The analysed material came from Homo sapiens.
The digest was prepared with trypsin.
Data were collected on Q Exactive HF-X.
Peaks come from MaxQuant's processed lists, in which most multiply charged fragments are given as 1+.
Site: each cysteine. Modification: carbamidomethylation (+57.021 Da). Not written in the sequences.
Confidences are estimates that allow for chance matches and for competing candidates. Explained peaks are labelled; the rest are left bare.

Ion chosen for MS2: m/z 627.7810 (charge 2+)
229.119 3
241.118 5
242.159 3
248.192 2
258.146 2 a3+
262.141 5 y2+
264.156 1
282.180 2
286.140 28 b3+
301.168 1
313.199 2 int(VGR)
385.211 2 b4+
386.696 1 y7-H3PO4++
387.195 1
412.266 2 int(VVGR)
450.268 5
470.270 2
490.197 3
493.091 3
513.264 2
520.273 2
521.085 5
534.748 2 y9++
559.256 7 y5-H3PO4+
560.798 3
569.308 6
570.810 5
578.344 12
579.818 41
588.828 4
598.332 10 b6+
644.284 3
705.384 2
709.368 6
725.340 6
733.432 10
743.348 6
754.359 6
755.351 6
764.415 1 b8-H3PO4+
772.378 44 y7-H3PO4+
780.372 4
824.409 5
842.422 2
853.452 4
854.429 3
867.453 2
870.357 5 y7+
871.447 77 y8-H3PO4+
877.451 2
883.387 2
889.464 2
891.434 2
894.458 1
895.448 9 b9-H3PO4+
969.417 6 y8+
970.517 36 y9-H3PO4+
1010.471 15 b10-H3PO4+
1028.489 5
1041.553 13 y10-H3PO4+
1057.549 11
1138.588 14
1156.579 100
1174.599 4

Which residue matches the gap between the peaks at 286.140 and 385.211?
A difference of 99.071 is observed; it matches valine (V), residue mass 99.068.

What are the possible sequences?
DAVVGRPS[Phospho]MDK
P(correct): 99%

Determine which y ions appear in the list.
y2, y7, y8 and y9.

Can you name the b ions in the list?
b3, b4 and b6.